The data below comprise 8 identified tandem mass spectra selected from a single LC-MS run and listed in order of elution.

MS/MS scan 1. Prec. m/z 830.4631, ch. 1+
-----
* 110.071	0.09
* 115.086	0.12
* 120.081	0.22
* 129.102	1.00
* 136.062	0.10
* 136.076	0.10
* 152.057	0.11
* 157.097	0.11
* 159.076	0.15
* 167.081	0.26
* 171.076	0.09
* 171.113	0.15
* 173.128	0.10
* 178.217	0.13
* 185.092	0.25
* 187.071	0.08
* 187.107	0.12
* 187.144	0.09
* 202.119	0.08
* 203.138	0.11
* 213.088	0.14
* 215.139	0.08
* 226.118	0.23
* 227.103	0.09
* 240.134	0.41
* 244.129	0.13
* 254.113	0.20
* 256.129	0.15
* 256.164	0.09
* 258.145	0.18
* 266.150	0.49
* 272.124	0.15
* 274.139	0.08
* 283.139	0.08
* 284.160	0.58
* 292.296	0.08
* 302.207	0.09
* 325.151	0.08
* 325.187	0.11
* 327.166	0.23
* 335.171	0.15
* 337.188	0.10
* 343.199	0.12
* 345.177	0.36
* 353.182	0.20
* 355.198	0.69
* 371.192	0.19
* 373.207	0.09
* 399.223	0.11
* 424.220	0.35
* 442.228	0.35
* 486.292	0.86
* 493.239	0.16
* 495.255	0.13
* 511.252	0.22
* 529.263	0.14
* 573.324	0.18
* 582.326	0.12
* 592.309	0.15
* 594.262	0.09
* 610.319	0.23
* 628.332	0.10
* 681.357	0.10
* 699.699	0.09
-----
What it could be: {"ASVSPSVAL": "99%"}
From protein: Polyhomeotic-like protein 2 (PHC2, Q8IXK0)
Peak assignments:
-----
* 110.071	0.09 ?
* 115.086	0.12 ?
* 120.081	0.22 ?
* 129.102	1.00 ?
* 136.062	0.10 ?
* 136.076	0.10 ?
* 152.057	0.11 ?
* 157.097	0.11 ?
* 159.076	0.15 b2
* 167.081	0.26 ?
* 171.076	0.09 ?
* 171.113	0.15 ?
* 173.128	0.10 ?
* 178.217	0.13 ?
* 185.092	0.25 ?
* 187.071	0.08 ?
* 187.107	0.12 ?
* 187.144	0.09 ?
* 202.119	0.08 ?
* 203.138	0.11 y2
* 213.088	0.14 ?
* 215.139	0.08 ?
* 226.118	0.23 ?
* 227.103	0.09 ?
* 240.134	0.41 ?
* 244.129	0.13 ?
* 254.113	0.20 int. SPS-18
* 256.129	0.15 int. SVS-18
* 256.164	0.09 ?
* 258.145	0.18 b3
* 266.150	0.49 int. VSP-18
* 272.124	0.15 int. SPS
* 274.139	0.08 int. SVS
* 283.139	0.08 ?
* 284.160	0.58 int. VSP
* 292.296	0.08 ?
* 302.207	0.09 y3
* 325.151	0.08 ?
* 325.187	0.11 ?
* 327.166	0.23 b4-18
* 335.171	0.15 ?
* 337.188	0.10 ?
* 343.199	0.12 ?
* 345.177	0.36 b4
* 353.182	0.20 ?
* 355.198	0.69 int. PSVA
* 371.192	0.19 int. SVSP
* 373.207	0.09 ?
* 399.223	0.11 ?
* 424.220	0.35 b5-18
* 442.228	0.35 b5
* 486.292	0.86 y5
* 493.239	0.16 ?
* 495.255	0.13 ?
* 511.252	0.22 b6-18
* 529.263	0.14 b6
* 573.324	0.18 y6
* 582.326	0.12 ?
* 592.309	0.15 ?
* 594.262	0.09 ?
* 610.319	0.23 b7-18
* 628.332	0.10 b7
* 681.357	0.10 b8-18
* 699.699	0.09 ?
-----

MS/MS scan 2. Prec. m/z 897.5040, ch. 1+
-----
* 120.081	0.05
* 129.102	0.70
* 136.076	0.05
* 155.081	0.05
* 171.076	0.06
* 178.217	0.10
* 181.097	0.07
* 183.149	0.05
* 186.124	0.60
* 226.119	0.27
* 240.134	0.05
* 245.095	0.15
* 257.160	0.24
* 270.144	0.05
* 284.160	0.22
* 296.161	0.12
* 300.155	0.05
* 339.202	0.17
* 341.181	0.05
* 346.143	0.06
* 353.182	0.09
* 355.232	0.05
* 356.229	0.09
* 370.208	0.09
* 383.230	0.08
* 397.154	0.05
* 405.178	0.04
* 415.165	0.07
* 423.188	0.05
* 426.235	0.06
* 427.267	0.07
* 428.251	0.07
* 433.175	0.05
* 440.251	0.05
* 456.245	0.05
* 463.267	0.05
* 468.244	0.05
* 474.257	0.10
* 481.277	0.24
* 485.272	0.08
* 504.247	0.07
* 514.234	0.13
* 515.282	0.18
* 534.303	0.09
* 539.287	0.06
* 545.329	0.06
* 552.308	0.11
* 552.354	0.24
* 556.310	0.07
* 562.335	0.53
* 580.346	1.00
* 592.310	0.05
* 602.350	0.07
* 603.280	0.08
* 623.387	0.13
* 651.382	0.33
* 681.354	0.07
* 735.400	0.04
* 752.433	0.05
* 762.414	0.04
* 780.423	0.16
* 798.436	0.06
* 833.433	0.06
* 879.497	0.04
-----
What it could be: {"[Gln->pyro-Glu]-QLAGKVAEV": "98%"}
From protein: Arginase-1 (ARG1, P05089)
Peak assignments:
-----
* 120.081	0.05 ?
* 129.102	0.70 ?
* 136.076	0.05 ?
* 155.081	0.05 ?
* 171.076	0.06 ?
* 178.217	0.10 ?
* 181.097	0.07 ?
* 183.149	0.05 ?
* 186.124	0.60 ?
* 226.119	0.27 ?
* 240.134	0.05 ?
* 245.095	0.15 ?
* 257.160	0.24 int. AGK
* 270.144	0.05 ?
* 284.160	0.22 ?
* 296.161	0.12 b3
* 300.155	0.05 y3-18
* 339.202	0.17 ?
* 341.181	0.05 ?
* 346.143	0.06 ?
* 353.182	0.09 b4
* 355.232	0.05 ?
* 356.229	0.09 int. AGKV
* 370.208	0.09 ?
* 383.230	0.08 ?
* 397.154	0.05 ?
* 405.178	0.04 ?
* 415.165	0.07 ?
* 423.188	0.05 ?
* 426.235	0.06 ?
* 427.267	0.07 ?
* 428.251	0.07 int. KVAE
* 433.175	0.05 ?
* 440.251	0.05 ?
* 456.245	0.05 ?
* 463.267	0.05 b5-18
* 468.244	0.05 ?
* 474.257	0.10 ?
* 481.277	0.24 b5
* 485.272	0.08 ?
* 504.247	0.07 ?
* 514.234	0.13 ?
* 515.282	0.18 ?
* 534.303	0.09 ?
* 539.287	0.06 ?
* 545.329	0.06 y5
* 552.308	0.11 ?
* 552.354	0.24 a6
* 556.310	0.07 ?
* 562.335	0.53 b6-18
* 580.346	1.00 b6
* 592.310	0.05 ?
* 602.350	0.07 y6
* 603.280	0.08 ?
* 623.387	0.13 a7
* 651.382	0.33 b7
* 681.354	0.07 ?
* 735.400	0.04 ?
* 752.433	0.05 a8
* 762.414	0.04 b8-18
* 780.423	0.16 b8
* 798.436	0.06 ?
* 833.433	0.06 ?
* 879.497	0.04 parent-18
-----

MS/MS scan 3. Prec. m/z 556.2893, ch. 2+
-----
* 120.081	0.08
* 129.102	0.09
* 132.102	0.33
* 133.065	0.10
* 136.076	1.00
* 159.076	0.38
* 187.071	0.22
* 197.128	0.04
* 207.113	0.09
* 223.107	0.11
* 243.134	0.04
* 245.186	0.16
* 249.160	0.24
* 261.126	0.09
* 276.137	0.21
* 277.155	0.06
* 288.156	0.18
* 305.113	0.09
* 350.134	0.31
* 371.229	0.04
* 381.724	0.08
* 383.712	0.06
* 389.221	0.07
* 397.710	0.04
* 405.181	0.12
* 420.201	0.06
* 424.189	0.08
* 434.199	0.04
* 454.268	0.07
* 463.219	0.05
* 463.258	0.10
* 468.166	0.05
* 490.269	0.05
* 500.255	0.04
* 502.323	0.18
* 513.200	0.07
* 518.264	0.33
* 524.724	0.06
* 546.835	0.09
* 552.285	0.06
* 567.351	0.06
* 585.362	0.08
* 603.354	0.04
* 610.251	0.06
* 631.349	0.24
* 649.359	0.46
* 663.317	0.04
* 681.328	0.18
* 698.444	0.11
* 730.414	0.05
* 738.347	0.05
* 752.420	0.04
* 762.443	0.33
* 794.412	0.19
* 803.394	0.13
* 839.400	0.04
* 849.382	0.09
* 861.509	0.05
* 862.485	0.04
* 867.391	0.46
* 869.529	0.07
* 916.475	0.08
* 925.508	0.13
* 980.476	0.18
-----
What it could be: {"DAYIM[Oxidation]KELL": "99%"}
From protein: G protein-coupled receptor kinase 3 (GRK3, P35626)
Peak assignments:
-----
* 120.081	0.08 ?
* 129.102	0.09 ?
* 132.102	0.33 y1
* 133.065	0.10 ?
* 136.076	1.00 immonium Y
* 159.076	0.38 a2
* 187.071	0.22 b2
* 197.128	0.04 ?
* 207.113	0.09 ?
* 223.107	0.11 ?
* 243.134	0.04 int. EL
* 245.186	0.16 y2
* 249.160	0.24 int. YI-28
* 261.126	0.09 int. IM[Oxidation]
* 276.137	0.21 int. M[Oxidation]K
* 277.155	0.06 int. YI
* 288.156	0.18 ?
* 305.113	0.09 ?
* 350.134	0.31 b3
* 371.229	0.04 int. KEL
* 381.724	0.08 y6^2+
* 383.712	0.06 ?
* 389.221	0.07 int. IM[Oxidation]K
* 397.710	0.04 ?
* 405.181	0.12 int. M[Oxidation]KE
* 420.201	0.06 ?
* 424.189	0.08 int. YIM[Oxidation]
* 434.199	0.04 b7^2+
* 454.268	0.07 ?
* 463.219	0.05 b4
* 463.258	0.10 y7^2+
* 468.166	0.05 ?
* 490.269	0.05 ?
* 500.255	0.04 ?
* 502.323	0.18 y4
* 513.200	0.07 ?
* 518.264	0.33 int. IM[Oxidation]KE
* 524.724	0.06 ?
* 546.835	0.09 ?
* 552.285	0.06 int. YIM[Oxidation]K
* 567.351	0.06 ?
* 585.362	0.08 y5-64
* 603.354	0.04 ?
* 610.251	0.06 b5
* 631.349	0.24 y5-18
* 649.359	0.46 y5
* 663.317	0.04 ?
* 681.328	0.18 ?
* 698.444	0.11 y6-64
* 730.414	0.05 ?
* 738.347	0.05 b6
* 752.420	0.04 ?
* 762.443	0.33 y6
* 794.412	0.19 ?
* 803.394	0.13 b7-64
* 839.400	0.04 a7
* 849.382	0.09 b7-18
* 861.509	0.05 y7-64
* 862.485	0.04 ?
* 867.391	0.46 b7
* 869.529	0.07 ?
* 916.475	0.08 b8-64
* 925.508	0.13 y7
* 980.476	0.18 b8
-----

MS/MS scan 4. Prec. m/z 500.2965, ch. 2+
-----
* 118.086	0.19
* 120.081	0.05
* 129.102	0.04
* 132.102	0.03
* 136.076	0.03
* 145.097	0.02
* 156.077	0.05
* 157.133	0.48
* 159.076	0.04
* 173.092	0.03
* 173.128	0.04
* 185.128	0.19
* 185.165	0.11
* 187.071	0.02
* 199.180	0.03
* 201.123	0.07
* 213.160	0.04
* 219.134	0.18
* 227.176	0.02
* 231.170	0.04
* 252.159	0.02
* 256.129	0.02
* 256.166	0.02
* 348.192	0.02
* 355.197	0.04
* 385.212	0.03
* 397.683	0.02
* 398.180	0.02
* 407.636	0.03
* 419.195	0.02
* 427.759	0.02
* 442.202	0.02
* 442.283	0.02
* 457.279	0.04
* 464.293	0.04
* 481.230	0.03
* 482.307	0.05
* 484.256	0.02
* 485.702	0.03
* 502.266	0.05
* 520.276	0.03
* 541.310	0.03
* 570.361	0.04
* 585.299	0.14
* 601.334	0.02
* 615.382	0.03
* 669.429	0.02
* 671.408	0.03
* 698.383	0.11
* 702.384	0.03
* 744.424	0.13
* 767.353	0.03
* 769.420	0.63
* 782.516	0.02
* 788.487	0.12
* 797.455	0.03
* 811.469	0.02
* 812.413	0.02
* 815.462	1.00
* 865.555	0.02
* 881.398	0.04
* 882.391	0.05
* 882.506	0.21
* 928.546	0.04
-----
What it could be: {"ALAERLDIV": "99%"}
From protein: Biogenesis of lysosome-related organelles complex 1 subunit 3 (BLOC1S3, Q6QNY0)
Peak assignments:
-----
* 118.086	0.19 y1
* 120.081	0.05 ?
* 129.102	0.04 ?
* 132.102	0.03 ?
* 136.076	0.03 ?
* 145.097	0.02 ?
* 156.077	0.05 ?
* 157.133	0.48 a2
* 159.076	0.04 ?
* 173.092	0.03 ?
* 173.128	0.04 ?
* 185.128	0.19 b2
* 185.165	0.11 ?
* 187.071	0.02 ?
* 199.180	0.03 ?
* 201.123	0.07 ?
* 213.160	0.04 y2-18
* 219.134	0.18 ?
* 227.176	0.02 ?
* 231.170	0.04 y2
* 252.159	0.02 ?
* 256.129	0.02 ?
* 256.166	0.02 b3
* 348.192	0.02 ?
* 355.197	0.04 ?
* 385.212	0.03 b4
* 397.683	0.02 ?
* 398.180	0.02 ?
* 407.636	0.03 ?
* 419.195	0.02 ?
* 427.759	0.02 ?
* 442.202	0.02 ?
* 442.283	0.02 ?
* 457.279	0.04 ?
* 464.293	0.04 ?
* 481.230	0.03 ?
* 482.307	0.05 ?
* 484.256	0.02 ?
* 485.702	0.03 ?
* 502.266	0.05 ?
* 520.276	0.03 ?
* 541.310	0.03 b5
* 570.361	0.04 ?
* 585.299	0.14 ?
* 601.334	0.02 ?
* 615.382	0.03 y5
* 669.429	0.02 ?
* 671.408	0.03 ?
* 698.383	0.11 ?
* 702.384	0.03 ?
* 744.424	0.13 y6
* 767.353	0.03 ?
* 769.420	0.63 b7
* 782.516	0.02 ?
* 788.487	0.12 ?
* 797.455	0.03 y7-18
* 811.469	0.02 ?
* 812.413	0.02 ?
* 815.462	1.00 y7
* 865.555	0.02 ?
* 881.398	0.04 ?
* 882.391	0.05 ?
* 882.506	0.21 b8
* 928.546	0.04 y8
-----

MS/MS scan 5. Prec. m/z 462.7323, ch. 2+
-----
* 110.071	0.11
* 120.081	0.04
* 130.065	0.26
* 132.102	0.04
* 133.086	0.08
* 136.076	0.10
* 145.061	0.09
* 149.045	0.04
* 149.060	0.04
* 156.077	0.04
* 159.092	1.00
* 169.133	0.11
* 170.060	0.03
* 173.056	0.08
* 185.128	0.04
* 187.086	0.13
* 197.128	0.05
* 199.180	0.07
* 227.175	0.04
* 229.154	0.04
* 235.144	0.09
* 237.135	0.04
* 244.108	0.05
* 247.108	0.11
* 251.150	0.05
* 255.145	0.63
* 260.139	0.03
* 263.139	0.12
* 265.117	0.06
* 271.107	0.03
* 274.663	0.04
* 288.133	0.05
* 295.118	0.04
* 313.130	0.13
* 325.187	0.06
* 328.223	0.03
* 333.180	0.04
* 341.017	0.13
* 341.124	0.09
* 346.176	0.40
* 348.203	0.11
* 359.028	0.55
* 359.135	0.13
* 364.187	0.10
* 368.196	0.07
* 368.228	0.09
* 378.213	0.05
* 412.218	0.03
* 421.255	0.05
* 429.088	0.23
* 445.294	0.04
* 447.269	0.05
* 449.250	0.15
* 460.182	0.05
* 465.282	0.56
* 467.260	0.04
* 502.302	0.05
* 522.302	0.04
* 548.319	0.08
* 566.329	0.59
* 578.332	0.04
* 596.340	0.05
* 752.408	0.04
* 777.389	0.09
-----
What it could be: {"DGWTPLHV": "99%"}
From protein: Ankyrin repeat and SOCS box protein 7 (ASB7, Q9H672)
Peak assignments:
-----
* 110.071	0.11 immonium H
* 120.081	0.04 ?
* 130.065	0.26 ?
* 132.102	0.04 ?
* 133.086	0.08 ?
* 136.076	0.10 ?
* 145.061	0.09 a2
* 149.045	0.04 ?
* 149.060	0.04 ?
* 156.077	0.04 ?
* 159.092	1.00 immonium W
* 169.133	0.11 ?
* 170.060	0.03 ?
* 173.056	0.08 b2
* 185.128	0.04 ?
* 187.086	0.13 ?
* 197.128	0.05 ?
* 199.180	0.07 ?
* 227.175	0.04 ?
* 229.154	0.04 ?
* 235.144	0.09 ?
* 237.135	0.04 y2-18
* 244.108	0.05 int. GW
* 247.108	0.11 ?
* 251.150	0.05 int. LH
* 255.145	0.63 y2
* 260.139	0.03 int. WT-28
* 263.139	0.12 ?
* 265.117	0.06 ?
* 271.107	0.03 ?
* 274.663	0.04 y5-18^2+
* 288.133	0.05 int. WT
* 295.118	0.04 ?
* 313.130	0.13 ?
* 325.187	0.06 ?
* 328.223	0.03 ?
* 333.180	0.04 ?
* 341.017	0.13 ?
* 341.124	0.09 b3-18
* 346.176	0.40 ?
* 348.203	0.11 int. PLH
* 359.028	0.55 ?
* 359.135	0.13 b3
* 364.187	0.10 ?
* 368.196	0.07 ?
* 368.228	0.09 y3
* 378.213	0.05 ?
* 412.218	0.03 ?
* 421.255	0.05 ?
* 429.088	0.23 ?
* 445.294	0.04 ?
* 447.269	0.05 y4-18
* 449.250	0.15 int. TPLH
* 460.182	0.05 b4
* 465.282	0.56 y4
* 467.260	0.04 ?
* 502.302	0.05 ?
* 522.302	0.04 ?
* 548.319	0.08 y5-18
* 566.329	0.59 y5
* 578.332	0.04 ?
* 596.340	0.05 ?
* 752.408	0.04 y6
* 777.389	0.09 ?
-----

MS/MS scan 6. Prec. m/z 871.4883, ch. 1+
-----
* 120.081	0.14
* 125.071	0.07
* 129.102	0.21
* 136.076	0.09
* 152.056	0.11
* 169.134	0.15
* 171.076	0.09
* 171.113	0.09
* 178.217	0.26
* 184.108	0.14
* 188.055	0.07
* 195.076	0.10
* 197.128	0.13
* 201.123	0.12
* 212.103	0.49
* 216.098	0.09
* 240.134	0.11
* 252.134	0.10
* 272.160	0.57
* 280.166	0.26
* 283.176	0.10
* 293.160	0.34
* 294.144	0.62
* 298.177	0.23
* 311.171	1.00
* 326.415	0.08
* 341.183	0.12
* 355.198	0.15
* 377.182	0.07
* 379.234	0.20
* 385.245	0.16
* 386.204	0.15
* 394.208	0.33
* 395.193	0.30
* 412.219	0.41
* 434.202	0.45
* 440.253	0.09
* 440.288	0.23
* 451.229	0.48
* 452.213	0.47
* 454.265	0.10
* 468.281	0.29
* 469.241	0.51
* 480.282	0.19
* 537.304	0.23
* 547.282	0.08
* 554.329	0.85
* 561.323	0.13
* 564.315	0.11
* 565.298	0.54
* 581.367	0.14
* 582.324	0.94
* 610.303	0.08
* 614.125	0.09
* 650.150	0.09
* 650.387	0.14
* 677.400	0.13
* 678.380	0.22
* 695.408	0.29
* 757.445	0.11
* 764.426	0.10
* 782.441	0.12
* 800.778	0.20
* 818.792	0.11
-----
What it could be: {"NPVTGLLSA": "99%"}
From protein: Phosphorylase b kinase regulatory subunit alpha, liver isoform (PHKA2, P46019)
Peak assignments:
-----
* 120.081	0.14 ?
* 125.071	0.07 ?
* 129.102	0.21 ?
* 136.076	0.09 ?
* 152.056	0.11 ?
* 169.134	0.15 int. PV-28
* 171.076	0.09 ?
* 171.113	0.09 int. GL
* 178.217	0.26 ?
* 184.108	0.14 a2
* 188.055	0.07 ?
* 195.076	0.10 ?
* 197.128	0.13 int. PV
* 201.123	0.12 int. VT
* 212.103	0.49 b2
* 216.098	0.09 ?
* 240.134	0.11 ?
* 252.134	0.10 ?
* 272.160	0.57 y3-18
* 280.166	0.26 int. PVT-18
* 283.176	0.10 a3
* 293.160	0.34 ?
* 294.144	0.62 ?
* 298.177	0.23 int. PVT
* 311.171	1.00 b3
* 326.415	0.08 ?
* 341.183	0.12 ?
* 355.198	0.15 int. PVTG
* 377.182	0.07 ?
* 379.234	0.20 ?
* 385.245	0.16 y4-18
* 386.204	0.15 ?
* 394.208	0.33 b4-18
* 395.193	0.30 b4-17
* 412.219	0.41 b4
* 434.202	0.45 ?
* 440.253	0.09 ?
* 440.288	0.23 ?
* 451.229	0.48 b5-18
* 452.213	0.47 b5-17
* 454.265	0.10 ?
* 468.281	0.29 int. PVTGL
* 469.241	0.51 b5
* 480.282	0.19 ?
* 537.304	0.23 ?
* 547.282	0.08 ?
* 554.329	0.85 a6
* 561.323	0.13 y6
* 564.315	0.11 b6-18
* 565.298	0.54 b6-17
* 581.367	0.14 int. PVTGLL
* 582.324	0.94 b6
* 610.303	0.08 ?
* 614.125	0.09 ?
* 650.150	0.09 ?
* 650.387	0.14 ?
* 677.400	0.13 b7-18
* 678.380	0.22 b7-17
* 695.408	0.29 b7
* 757.445	0.11 y8
* 764.426	0.10 b8-18
* 782.441	0.12 b8
* 800.778	0.20 ?
* 818.792	0.11 ?
-----

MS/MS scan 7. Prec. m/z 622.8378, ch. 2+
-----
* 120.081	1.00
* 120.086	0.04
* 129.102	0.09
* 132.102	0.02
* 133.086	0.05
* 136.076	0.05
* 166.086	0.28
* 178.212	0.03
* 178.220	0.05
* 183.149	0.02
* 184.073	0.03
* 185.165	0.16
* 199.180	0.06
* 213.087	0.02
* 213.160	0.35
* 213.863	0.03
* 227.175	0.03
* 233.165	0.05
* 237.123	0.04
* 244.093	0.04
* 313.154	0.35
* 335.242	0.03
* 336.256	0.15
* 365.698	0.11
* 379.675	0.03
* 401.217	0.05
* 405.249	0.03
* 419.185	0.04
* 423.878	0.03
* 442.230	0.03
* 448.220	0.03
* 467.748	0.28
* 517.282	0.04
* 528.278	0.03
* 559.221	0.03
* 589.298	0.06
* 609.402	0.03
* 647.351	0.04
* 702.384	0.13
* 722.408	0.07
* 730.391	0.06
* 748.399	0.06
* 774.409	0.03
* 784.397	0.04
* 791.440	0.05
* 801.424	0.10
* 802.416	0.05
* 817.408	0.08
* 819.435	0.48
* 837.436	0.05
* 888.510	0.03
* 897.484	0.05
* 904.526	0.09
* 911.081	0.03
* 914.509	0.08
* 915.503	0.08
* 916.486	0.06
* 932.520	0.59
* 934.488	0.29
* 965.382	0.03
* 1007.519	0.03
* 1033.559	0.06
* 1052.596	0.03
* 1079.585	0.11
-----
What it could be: {"KYLGNATAIFF": "99%"}
From protein: Alpha-1-antitrypsin (SERPINA1, P01009)
Peak assignments:
-----
* 120.081	1.00 immonium F
* 120.086	0.04 ?
* 129.102	0.09 ?
* 132.102	0.02 ?
* 133.086	0.05 ?
* 136.076	0.05 immonium Y
* 166.086	0.28 y1
* 178.212	0.03 ?
* 178.220	0.05 ?
* 183.149	0.02 ?
* 184.073	0.03 ?
* 185.165	0.16 ?
* 199.180	0.06 ?
* 213.087	0.02 ?
* 213.160	0.35 ?
* 213.863	0.03 ?
* 227.175	0.03 ?
* 233.165	0.05 ?
* 237.123	0.04 ?
* 244.093	0.04 ?
* 313.154	0.35 y2
* 335.242	0.03 ?
* 336.256	0.15 ?
* 365.698	0.11 b7-18^2+
* 379.675	0.03 ?
* 401.217	0.05 b8-18^2+
* 405.249	0.03 b3
* 419.185	0.04 ?
* 423.878	0.03 ?
* 442.230	0.03 ?
* 448.220	0.03 int. YLGN
* 467.748	0.28 ?
* 517.282	0.04 ?
* 528.278	0.03 ?
* 559.221	0.03 ?
* 589.298	0.06 ?
* 609.402	0.03 ?
* 647.351	0.04 b6
* 702.384	0.13 ?
* 722.408	0.07 ?
* 730.391	0.06 b7-18
* 748.399	0.06 b7
* 774.409	0.03 ?
* 784.397	0.04 ?
* 791.440	0.05 a8
* 801.424	0.10 b8-18
* 802.416	0.05 b8-17
* 817.408	0.08 ?
* 819.435	0.48 b8
* 837.436	0.05 ?
* 888.510	0.03 ?
* 897.484	0.05 ?
* 904.526	0.09 a9
* 911.081	0.03 ?
* 914.509	0.08 b9-18
* 915.503	0.08 ?
* 916.486	0.06 ?
* 932.520	0.59 b9
* 934.488	0.29 ?
* 965.382	0.03 ?
* 1007.519	0.03 ?
* 1033.559	0.06 ?
* 1052.596	0.03 ?
* 1079.585	0.11 b10
-----

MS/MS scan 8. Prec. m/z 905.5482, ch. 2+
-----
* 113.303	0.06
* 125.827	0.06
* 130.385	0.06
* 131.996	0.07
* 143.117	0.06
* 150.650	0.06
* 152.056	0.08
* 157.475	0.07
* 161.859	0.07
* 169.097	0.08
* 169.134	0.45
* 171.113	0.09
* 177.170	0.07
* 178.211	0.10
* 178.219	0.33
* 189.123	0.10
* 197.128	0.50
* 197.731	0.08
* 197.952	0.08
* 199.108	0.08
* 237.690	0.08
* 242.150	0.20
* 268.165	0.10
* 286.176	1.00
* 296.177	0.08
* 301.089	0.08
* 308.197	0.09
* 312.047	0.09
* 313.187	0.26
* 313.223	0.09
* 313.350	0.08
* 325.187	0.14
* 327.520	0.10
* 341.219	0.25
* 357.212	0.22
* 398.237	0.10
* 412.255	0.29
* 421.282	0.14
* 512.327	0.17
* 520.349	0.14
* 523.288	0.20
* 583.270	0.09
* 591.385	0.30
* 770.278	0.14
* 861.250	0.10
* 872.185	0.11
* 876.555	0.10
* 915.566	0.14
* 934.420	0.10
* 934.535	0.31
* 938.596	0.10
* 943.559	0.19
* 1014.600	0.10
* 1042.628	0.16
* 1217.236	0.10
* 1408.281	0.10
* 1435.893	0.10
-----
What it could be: {"AVAVAPTPVQPPIIVAPVA": "90%"}
From protein: Ribosome-binding protein 1 (RRBP1, Q9P2E9)
Peak assignments:
-----
* 113.303	0.06 ?
* 125.827	0.06 ?
* 130.385	0.06 ?
* 131.996	0.07 ?
* 143.117	0.06 a2
* 150.650	0.06 ?
* 152.056	0.08 ?
* 157.475	0.07 ?
* 161.859	0.07 ?
* 169.097	0.08 ?
* 169.134	0.45 ?
* 171.113	0.09 b2
* 177.170	0.07 ?
* 178.211	0.10 ?
* 178.219	0.33 ?
* 189.123	0.10 y2
* 197.128	0.50 ?
* 197.731	0.08 ?
* 197.952	0.08 ?
* 199.108	0.08 ?
* 237.690	0.08 ?
* 242.150	0.20 b3
* 268.165	0.10 y3-18
* 286.176	1.00 y3
* 296.177	0.08 ?
* 301.089	0.08 ?
* 308.197	0.09 int. PPI
* 312.047	0.09 ?
* 313.187	0.26 ?
* 313.223	0.09 a4
* 313.350	0.08 ?
* 325.187	0.14 int. PVQ
* 327.520	0.10 ?
* 341.219	0.25 b4
* 357.212	0.22 y4
* 398.237	0.10 ?
* 412.255	0.29 b5
* 421.282	0.14 int. PPII
* 512.327	0.17 ?
* 520.349	0.14 int. PPIIV
* 523.288	0.20 int. PTPVQ
* 583.270	0.09 ?
* 591.385	0.30 int. PPIIVA
* 770.278	0.14 ?
* 861.250	0.10 ?
* 872.185	0.11 ?
* 876.555	0.10 y9
* 915.566	0.14 ?
* 934.420	0.10 ?
* 934.535	0.31 b10
* 938.596	0.10 ?
* 943.559	0.19 ?
* 1014.600	0.10 ?
* 1042.628	0.16 ?
* 1217.236	0.10 ?
* 1408.281	0.10 ?
* 1435.893	0.10 ?
-----

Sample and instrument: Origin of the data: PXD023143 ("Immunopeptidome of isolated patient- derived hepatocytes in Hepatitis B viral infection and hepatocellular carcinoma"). The origin of the sample is Homo sapiens. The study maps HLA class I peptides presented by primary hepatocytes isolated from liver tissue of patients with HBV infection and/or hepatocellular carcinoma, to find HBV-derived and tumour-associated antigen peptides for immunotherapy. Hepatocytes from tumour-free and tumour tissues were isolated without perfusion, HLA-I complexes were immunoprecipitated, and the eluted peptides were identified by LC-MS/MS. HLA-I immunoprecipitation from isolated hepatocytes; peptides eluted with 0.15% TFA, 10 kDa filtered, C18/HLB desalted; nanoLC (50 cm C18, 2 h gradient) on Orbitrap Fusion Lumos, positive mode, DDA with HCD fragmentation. Which protease was used? None; the peptides were measured undigested. Instrument: Orbitrap Fusion Lumos (fragmentation by HCD).